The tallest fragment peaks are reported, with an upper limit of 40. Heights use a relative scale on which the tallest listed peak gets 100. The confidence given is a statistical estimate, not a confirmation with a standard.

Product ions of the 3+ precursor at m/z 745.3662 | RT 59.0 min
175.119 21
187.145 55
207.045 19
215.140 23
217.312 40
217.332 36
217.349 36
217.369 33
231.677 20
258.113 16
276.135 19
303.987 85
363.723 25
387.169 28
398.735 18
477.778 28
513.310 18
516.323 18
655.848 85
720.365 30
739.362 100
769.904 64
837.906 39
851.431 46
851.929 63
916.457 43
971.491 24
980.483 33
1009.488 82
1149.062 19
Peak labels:
175.119,y1
276.135,b2
363.723,y6++
387.169,b3-NH3
477.778,y8++
655.848,y12++
720.365,y13++
739.362,parent-H2O+++
769.904,y14++
851.431,y15++
851.929,y15++ isotope
ID: QFQEYVEPGSDLDAVPQRR
Probability: 90%
Also possible: none in contention
Theoretical neutral mass: 2233.0764 Da
Precursor mass error: +0.2 ppm
Share of listed intensity explained: 44%
Bond coverage: 8 of 18
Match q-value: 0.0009
From protein: Dynein light intermediate chain (dync1li1, Q1LUM9)
Residues: 179-197
Neutral mass: 2233.077 Da
Order not fixed by the main ion series: Q1-F2, Q3-E4, P8-D11, L12-D13, A14-R18

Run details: Sample origin: Danio rerio. Sample conditions: material: photoreceptor outer segments (retina); genotype: bbs1 knockout; time: adult, 5 months; extract: sucrose gradient enriched outer segments. Protease for the digest: trypsin. The instrument in this experiment was Q Exactive HF; ions were fragmented by HCD.